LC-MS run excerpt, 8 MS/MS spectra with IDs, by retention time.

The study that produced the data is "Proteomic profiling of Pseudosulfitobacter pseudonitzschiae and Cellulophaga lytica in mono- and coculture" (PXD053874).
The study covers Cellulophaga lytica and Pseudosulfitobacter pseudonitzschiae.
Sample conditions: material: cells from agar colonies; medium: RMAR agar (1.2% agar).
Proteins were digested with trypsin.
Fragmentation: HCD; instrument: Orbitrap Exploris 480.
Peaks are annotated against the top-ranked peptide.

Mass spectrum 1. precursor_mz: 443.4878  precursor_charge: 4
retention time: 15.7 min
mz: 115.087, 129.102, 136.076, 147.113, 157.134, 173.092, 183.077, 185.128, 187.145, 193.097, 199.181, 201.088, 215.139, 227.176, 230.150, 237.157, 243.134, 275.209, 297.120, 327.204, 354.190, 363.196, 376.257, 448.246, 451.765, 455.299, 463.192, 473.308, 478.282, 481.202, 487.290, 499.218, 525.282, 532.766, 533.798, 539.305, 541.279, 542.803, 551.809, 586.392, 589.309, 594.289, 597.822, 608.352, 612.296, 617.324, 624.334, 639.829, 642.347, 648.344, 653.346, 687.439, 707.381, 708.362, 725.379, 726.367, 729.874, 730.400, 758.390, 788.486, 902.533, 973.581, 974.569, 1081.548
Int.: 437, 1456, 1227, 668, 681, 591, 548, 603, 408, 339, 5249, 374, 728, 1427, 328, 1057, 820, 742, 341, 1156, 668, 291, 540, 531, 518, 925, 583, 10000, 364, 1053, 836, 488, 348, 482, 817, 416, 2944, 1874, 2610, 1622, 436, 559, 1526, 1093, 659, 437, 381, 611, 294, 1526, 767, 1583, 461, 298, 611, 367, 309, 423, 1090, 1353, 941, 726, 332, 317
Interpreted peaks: 539.305 [y4] | 653.346 [y5] | 448.246 [y7++] | 1081.548 [y9] | 541.279 [y9++] | 597.822 [y10++] | 648.344 [y11++] | 729.874 [y12++] | 758.390 [y13++] | 185.128 [b2] | 532.766 [y9-NH3++] | 589.309 [y10-NH3++] | 639.829 [y11-NH3++] | 157.134 [a2] | 136.076 [Imm-Y]
Putative peptide: LAAGYTLGENKNHNLR
Match probability: 99%
Alternatives: n/a
Theoretical neutral mass: 1769.9173 Da; Share of listed intensity explained: 21%; Cleavages seen: 9 of 15
Likely interfering peptide: LIEANTTIPTKK, charge 3, m/z 443.60; its peaks: 147.113 [y1] | 227.176 [b2] | 275.209 [y2] | 376.257 [y3] | 473.308 [y4] | 586.392 [y5] | 642.347 [b6] | 687.439 [y6] | 788.486 [y7] | 902.533 [y8]

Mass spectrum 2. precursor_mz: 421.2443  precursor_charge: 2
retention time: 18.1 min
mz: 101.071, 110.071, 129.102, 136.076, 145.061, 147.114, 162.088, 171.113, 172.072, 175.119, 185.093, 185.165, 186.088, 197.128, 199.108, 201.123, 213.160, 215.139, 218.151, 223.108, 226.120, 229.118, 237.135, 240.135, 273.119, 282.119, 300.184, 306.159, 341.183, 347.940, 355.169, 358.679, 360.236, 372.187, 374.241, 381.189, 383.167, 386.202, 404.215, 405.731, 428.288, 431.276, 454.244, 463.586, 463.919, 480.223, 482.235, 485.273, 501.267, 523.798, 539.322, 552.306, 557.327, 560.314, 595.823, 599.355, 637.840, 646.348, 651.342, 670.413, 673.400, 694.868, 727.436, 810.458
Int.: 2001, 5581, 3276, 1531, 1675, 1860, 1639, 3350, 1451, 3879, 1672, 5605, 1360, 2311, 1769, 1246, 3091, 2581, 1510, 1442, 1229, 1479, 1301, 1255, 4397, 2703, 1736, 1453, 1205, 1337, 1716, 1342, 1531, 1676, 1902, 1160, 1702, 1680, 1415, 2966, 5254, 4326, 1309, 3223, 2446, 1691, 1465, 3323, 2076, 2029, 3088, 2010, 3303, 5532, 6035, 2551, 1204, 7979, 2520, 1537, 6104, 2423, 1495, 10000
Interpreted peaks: 147.114 [y1] | 218.151 [y2] | 428.288 [y4] | 557.327 [y5] | 670.413 [y6] | 727.436 [y7] | 172.072 [b2] | 129.102 [y1-H2O] | 201.123 [y2-NH3] | 539.322 [y5-H2O]
Putative peptide: NGLEPLAK
Match probability: 90%
Alternatives: n/a
Theoretical neutral mass: 840.4705 Da; Share of listed intensity explained: 14%; Cleavages seen: 6 of 7
Likely interfering peptide: VLSGQIDPTSGHVHLEAGKR, charge 5, m/z 421.03; its peaks: 175.119 [y1] | 213.160 [b2] | 360.236 [y3] | 431.276 [y4] | 485.273 [b5] | 560.314 [y5] | 673.400 [y6] | 810.458 [y7]

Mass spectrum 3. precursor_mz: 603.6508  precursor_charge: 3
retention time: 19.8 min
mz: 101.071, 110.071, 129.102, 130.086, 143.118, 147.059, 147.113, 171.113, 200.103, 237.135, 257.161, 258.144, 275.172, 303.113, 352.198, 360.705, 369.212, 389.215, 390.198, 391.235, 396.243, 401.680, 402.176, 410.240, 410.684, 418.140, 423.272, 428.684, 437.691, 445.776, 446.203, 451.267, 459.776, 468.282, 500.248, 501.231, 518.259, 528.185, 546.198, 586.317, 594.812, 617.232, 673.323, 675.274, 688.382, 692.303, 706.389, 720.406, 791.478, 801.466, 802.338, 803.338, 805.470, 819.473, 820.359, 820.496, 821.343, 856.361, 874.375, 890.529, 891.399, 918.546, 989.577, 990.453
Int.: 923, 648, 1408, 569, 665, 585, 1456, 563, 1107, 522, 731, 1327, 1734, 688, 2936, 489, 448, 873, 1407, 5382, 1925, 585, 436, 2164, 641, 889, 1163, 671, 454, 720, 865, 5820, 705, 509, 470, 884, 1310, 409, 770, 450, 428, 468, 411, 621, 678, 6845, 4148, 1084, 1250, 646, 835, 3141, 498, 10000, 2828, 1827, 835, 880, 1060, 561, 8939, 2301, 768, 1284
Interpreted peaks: 147.113 [y1] | 275.172 [y2] | 390.198 [y3] | 518.259 [y4] | 692.303 [y5] | 820.359 [y6] | 410.684 [y6++] | 891.399 [y7] | 446.203 [y7++] | 352.198 [b3] | 451.267 [b4] | 706.389 [b7] | 819.473 [b8] | 410.240 [b8++] | 918.546 [b9] | 459.776 [b9++] | 989.577 [b10] | 129.102 [y1-H2O] | 130.086 [y1-NH3] | 257.161 [y2-H2O] | 258.144 [y2-NH3] | 500.248 [y4-H2O] | 501.231 [y4-NH3] | 675.274 [y5-NH3] | 803.338 [y6-NH3] | 401.680 [y6-H2O++] | 402.176 [y6-NH3++] | 874.375 [y7-NH3] | 437.691 [y7-NH3++] | 688.382 [b7-H2O] | 801.466 [b8-H2O] | 423.272 [a4] | 791.478 [a8] | 143.118 [internal GL-CO] | 171.113 [internal GL] | 200.103 [internal AQ] | 237.135 [internal HV] | 303.113 [internal QC[+71.0371]] | 369.212 [internal PTGL] | 418.140 [internal C[+71.0371]QD] | 468.282 [internal PTGLV] | 546.198 [internal QC[+71.0371]QD] | 101.071 [Imm-Q] | 110.071 [Imm-H]
Putative peptide: LTHVPTGLVAQC[+71.0371]QDQK
Match probability: 90%
Alternatives: n/a

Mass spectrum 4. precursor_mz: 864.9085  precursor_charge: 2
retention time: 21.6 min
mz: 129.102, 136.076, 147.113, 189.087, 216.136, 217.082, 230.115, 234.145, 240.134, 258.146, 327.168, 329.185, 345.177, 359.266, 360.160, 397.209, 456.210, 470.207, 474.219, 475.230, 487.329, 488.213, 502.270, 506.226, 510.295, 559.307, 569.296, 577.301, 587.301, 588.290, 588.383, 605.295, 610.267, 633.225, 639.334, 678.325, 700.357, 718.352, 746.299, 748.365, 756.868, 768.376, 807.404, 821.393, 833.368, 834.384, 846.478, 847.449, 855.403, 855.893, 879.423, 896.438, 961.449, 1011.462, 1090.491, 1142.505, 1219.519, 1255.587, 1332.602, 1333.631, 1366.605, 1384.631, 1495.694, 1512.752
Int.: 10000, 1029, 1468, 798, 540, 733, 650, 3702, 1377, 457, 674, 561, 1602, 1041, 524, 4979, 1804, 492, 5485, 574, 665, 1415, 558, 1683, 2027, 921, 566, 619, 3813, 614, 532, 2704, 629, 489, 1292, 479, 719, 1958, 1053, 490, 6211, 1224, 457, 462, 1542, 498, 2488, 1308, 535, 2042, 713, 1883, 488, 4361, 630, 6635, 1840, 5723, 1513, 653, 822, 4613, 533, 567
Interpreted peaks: 147.113 [y1] | 234.145 [y2] | 397.209 [y3] | 510.295 [y4] | 639.334 [y5] | 768.376 [y6] | 896.438 [y7] | 1011.462 [y8] | 1142.505 [y9] | 1255.587 [y10] | 1384.631 [y11] | 756.868 [y12++] | 821.393 [y13++] | 217.082 [b2] | 345.177 [b3] | 474.219 [b4] | 587.301 [b5] | 718.352 [b6] | 833.368 [b7] | 1219.519 [b10] | 610.267 [b10++] | 1332.602 [b11] | 129.102 [y1-H2O] | 216.136 [y2-H2O] | 879.423 [y7-NH3] | 1366.605 [y11-H2O] | 1495.694 [y12-NH3] | 748.365 [y12-NH3++] | 327.168 [b3-H2O] | 456.210 [b4-H2O] | 569.296 [b5-H2O] | 189.087 [a2] | 559.307 [a5] | 855.893 [precursor-H2O++] | 240.134 [internal EK-H2O] | 258.146 [internal EK] | 360.160 [internal LMD] | 502.270 [internal KELM] | 136.076 [Imm-Y]
Putative peptide: SEKELMDQEEIYSK
Match probability: 99%
Alternatives: n/a
Theoretical neutral mass: 1727.7924 Da; Share of listed intensity explained: 80%; Cleavages seen: 13 of 13

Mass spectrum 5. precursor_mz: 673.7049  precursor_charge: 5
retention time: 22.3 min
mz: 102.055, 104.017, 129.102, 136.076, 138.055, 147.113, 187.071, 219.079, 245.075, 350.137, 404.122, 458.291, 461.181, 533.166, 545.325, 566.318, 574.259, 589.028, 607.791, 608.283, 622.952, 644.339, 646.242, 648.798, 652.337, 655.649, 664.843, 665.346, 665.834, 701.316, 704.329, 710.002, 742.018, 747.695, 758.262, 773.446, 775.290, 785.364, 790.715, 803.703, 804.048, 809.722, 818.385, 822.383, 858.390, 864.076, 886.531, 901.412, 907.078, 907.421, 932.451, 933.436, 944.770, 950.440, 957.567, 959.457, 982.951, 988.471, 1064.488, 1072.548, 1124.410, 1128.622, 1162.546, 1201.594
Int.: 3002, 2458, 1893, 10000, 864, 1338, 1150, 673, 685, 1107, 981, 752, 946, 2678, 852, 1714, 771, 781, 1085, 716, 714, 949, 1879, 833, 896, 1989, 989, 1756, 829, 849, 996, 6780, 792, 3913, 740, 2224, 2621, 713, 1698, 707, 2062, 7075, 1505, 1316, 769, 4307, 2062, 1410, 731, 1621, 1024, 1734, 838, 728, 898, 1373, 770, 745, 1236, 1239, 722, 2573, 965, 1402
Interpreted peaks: 147.113 [y1] | 822.383 [y7] | 950.440 [y8] | 608.283 [y10++] | 701.316 [y12++] | 933.436 [y16++] | 982.951 [y17++] | 655.649 [y17+++] | 1064.488 [y18++] | 710.002 [y18+++] | 747.695 [y19+++] | 790.715 [y20+++] | 809.722 [y21+++] | 864.076 [y22+++] | 907.078 [y23+++] | 944.770 [y24+++] | 404.122 [b3] | 533.166 [b4] | 646.242 [b5] | 775.290 [b6] | 1124.410 [b9] | 129.102 [y1-H2O] | 758.262 [b6-NH3] | 187.071 [internal GE] | 245.075 [internal DE] | 102.055 [Imm-E] | 136.076 [Imm-Y]
Putative peptide: C[+71.0371]NDELEYGEIYVNRGHGEQHQGFHNGYK
Match probability: 90%
Alternatives: n/a
Likely interfering peptide: AM[Oxidation]GNALVESPITK, charge 2, m/z 673.85; its peaks: 219.079 [b2] | 461.181 [b5] | 545.325 [y5] | 574.259 [b6] | 1128.622 [y11]

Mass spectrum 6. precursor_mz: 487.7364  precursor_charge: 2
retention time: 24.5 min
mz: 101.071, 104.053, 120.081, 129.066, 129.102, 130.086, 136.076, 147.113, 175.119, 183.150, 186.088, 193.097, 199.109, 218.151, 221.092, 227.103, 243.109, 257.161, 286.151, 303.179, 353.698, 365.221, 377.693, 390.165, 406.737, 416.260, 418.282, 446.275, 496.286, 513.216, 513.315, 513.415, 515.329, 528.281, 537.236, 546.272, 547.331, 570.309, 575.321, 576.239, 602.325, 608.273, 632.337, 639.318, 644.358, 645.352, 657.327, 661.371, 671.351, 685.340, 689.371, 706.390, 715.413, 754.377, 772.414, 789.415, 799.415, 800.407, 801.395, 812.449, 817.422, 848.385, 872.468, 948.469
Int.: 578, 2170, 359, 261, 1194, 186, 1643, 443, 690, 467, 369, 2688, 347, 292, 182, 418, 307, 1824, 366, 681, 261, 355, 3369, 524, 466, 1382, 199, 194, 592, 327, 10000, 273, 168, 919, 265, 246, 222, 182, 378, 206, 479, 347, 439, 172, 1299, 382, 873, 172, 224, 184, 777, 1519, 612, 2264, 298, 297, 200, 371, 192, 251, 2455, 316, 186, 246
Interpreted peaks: 147.113 [y1] | 218.151 [y2] | 365.221 [y3] | 528.281 [y4] | 657.327 [y5] | 754.377 [y6] | 377.693 [y6++] | 221.092 [b2] | 129.102 [y1-H2O] | 130.086 [y1-NH3] | 639.318 [y5-H2O] | 193.097 [a2] | 390.165 [internal YPE] | 537.236 [internal PEYF] | 608.273 [internal PEYFA] | 120.081 [Imm-F] | 136.076 [Imm-Y]
Putative peptide: GYPEYFAK
Match probability: 99%
Alternatives: n/a
Theoretical neutral mass: 973.4545 Da; Share of listed intensity explained: 32%; Cleavages seen: 6 of 7
Likely interfering peptide: KIGFEGGQMPLQR, charge 3, m/z 487.60; its peaks: 175.119 [y1] | 303.179 [y2] | 416.260 [y3] | 446.275 [b4] | 513.315 [y4] | 575.321 [b5] | 632.337 [b6] | 644.358 [y5] | 772.414 [y6] | 817.422 [b8] | 948.469 [b9]

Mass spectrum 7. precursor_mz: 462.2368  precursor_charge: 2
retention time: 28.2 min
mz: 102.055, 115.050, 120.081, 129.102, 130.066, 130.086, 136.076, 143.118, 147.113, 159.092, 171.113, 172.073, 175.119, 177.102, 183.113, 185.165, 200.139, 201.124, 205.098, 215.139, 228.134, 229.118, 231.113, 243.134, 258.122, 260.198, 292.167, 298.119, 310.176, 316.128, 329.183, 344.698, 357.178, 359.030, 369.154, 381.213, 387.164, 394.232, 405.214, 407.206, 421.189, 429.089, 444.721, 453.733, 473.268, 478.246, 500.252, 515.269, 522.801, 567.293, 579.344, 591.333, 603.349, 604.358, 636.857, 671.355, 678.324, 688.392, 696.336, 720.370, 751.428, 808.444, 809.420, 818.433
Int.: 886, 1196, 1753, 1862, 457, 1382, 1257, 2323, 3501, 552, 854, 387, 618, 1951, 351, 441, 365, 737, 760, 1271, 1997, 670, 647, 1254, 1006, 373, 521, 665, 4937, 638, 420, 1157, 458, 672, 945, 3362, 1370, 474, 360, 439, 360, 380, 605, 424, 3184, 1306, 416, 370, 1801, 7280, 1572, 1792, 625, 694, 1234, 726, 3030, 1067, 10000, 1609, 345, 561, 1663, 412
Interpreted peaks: 147.113 [y1] | 310.176 [y2] | 381.213 [y3] | 567.293 [y4] | 696.336 [y5] | 809.420 [y6] | 405.214 [y6++] | 115.050 [b2] | 228.134 [b3] | 357.178 [b4] | 129.102 [y1-H2O] | 130.086 [y1-NH3] | 292.167 [y2-H2O] | 678.324 [y5-H2O] | 200.139 [a3] | 329.183 [a4] | 143.118 [internal GL-CO] | 171.113 [internal GL] | 215.139 [internal LE-CO] | 243.134 [internal LE] | 258.122 [internal WA] | 298.119 [internal EW-H2O] | 316.128 [internal EW] | 369.154 [internal EWA-H2O] | 387.164 [internal EWA] | 421.189 [internal WAY] | 500.252 [internal LEWA] | 102.055 [Imm-E] | 136.076 [Imm-Y] | 159.092 [Imm-W]
Putative peptide: GGLEWAYK
Match probability: 99%
Alternatives: n/a
Theoretical neutral mass: 922.4549 Da; Share of listed intensity explained: 65%; Cleavages seen: 6 of 7

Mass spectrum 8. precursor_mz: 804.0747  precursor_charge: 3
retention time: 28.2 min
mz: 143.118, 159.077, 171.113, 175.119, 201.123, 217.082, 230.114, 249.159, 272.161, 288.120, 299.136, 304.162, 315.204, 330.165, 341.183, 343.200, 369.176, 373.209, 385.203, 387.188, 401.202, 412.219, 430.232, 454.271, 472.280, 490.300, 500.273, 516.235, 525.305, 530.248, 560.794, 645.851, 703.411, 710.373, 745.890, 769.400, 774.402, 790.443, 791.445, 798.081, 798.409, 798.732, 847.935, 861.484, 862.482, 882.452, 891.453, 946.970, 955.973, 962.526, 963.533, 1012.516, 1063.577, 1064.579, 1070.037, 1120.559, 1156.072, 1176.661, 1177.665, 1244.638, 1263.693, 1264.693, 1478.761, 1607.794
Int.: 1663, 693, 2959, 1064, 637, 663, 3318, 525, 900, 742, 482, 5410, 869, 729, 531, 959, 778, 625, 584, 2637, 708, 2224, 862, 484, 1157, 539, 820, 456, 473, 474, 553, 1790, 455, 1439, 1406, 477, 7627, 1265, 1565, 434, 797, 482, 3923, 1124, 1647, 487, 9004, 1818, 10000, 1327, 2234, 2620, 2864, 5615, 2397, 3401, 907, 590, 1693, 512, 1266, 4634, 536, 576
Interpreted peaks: 175.119 [y1] | 304.162 [y2] | 769.400 [y6] | 385.203 [y6++] | 560.794 [y9++] | 645.851 [y11++] | 710.373 [y12++] | 745.890 [y13++] | 774.402 [y14++] | 847.935 [y15++] | 891.453 [y16++] | 955.973 [y17++] | 1012.516 [y18++] | 1070.037 [y19++] | 1120.559 [y20++] | 1156.072 [y21++] | 171.113 [b2] | 272.161 [b3] | 387.188 [b4] | 500.273 [b5] | 882.452 [y16-H2O++] | 946.970 [y17-H2O++] | 369.176 [b4-H2O] | 143.118 [a2] | 472.280 [a5] | 217.082 [internal TD] | 288.120 [internal ATD] | 330.165 [internal TDI] | 401.202 [internal ATDI]
Putative peptide: VATDIESFGAEGITIHPRPDER
Match probability: 99%
Alternatives: n/a
Theoretical neutral mass: 2409.1925 Da; Share of listed intensity explained: 61%; Cleavages seen: 15 of 21
Likely interfering peptide: SAAISITTASNVTLTR, charge 2, m/z 803.45; its peaks: 159.077 [b2] | 230.114 [b3] | 343.200 [b4] | 430.232 [b5] | 490.300 [y4] | 703.411 [y6] | 790.443 [y7] | 861.484 [y8] | 962.526 [y9] | 1063.577 [y10] | 1176.661 [y11] | 1263.693 [y12]